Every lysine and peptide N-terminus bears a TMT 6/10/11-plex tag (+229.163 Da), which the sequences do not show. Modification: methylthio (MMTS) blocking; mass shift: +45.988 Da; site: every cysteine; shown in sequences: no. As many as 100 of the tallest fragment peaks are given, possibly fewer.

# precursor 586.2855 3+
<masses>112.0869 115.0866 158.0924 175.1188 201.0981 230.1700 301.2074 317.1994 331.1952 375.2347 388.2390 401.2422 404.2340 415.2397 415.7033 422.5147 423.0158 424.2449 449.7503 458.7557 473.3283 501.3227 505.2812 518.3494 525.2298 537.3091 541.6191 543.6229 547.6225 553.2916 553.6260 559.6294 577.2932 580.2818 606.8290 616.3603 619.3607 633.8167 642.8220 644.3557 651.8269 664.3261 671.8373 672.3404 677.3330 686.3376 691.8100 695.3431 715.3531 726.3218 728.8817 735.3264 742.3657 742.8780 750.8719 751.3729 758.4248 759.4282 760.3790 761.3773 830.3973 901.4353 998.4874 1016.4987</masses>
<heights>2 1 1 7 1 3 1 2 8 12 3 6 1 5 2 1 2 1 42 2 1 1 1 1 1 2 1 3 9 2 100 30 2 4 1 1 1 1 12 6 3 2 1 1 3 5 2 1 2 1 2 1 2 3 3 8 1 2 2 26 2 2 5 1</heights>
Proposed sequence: SSTRPAS[Phospho]PSSDSLR, 99%
Theoretical neutral mass: 1755.8355 Da
Mass error: -0.5 ppm
Intensity explained: 72%
Bond coverage: 11 of 13
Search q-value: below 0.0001
Protein: Microtubule associated monooxygenase, calponin and LIM domain containing 3 (Mical3, A0A1D5RME9)
Position in protein: 284-297
Precursor neutral mass: 1755.835 Da
Order not fixed by the main ion series: P5-A6, S10-D11
Assignments: 112.0869 = imm. R-NH3 | 158.0924 = y1-NH3 | 175.1188 = y1 | 230.1700 = whole tag | 317.1994 = b1 | 331.1952 = b4++ | 375.2347 = y3 | 404.2340 = b2 | 415.2397 = b6++ | 415.7033 = y8-H3PO4++ | 449.7503 = b7-H3PO4++ | 505.2812 = b3 | 553.6260 = prec-H3PO4+++ | 577.2932 = y5 | 580.2818 = prec-H2O+++ | 642.8220 = b11-H3PO4++ | 644.3557 = b4-NH3 | 664.3261 = y6 | 671.8373 = y13-H3PO4++ | 672.3404 = y13-H3PO4++ M+1 | 686.3376 = b12-H3PO4++ | 691.8100 = b11++ | 726.3218 = b12-H2O++ | 735.3264 = b12++ | 742.8780 = b13-H3PO4++ | 761.3773 = y7 | 830.3973 = y8-H3PO4 | 901.4353 = y9-H3PO4 | 998.4874 = y10-H3PO4

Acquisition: The sample comes from Mus musculus. Conditions of this sample: strain: C57BL/6J; material: quadriceps muscle; extract: TiO2 phosphopeptide enrichment (acetyl-lysine flow-through); sex: female; mixed groups: young, aged, aged + Corylin, pooled reference. The digest was prepared with trypsin. Note that the instrument was Orbitrap Fusion Lumos.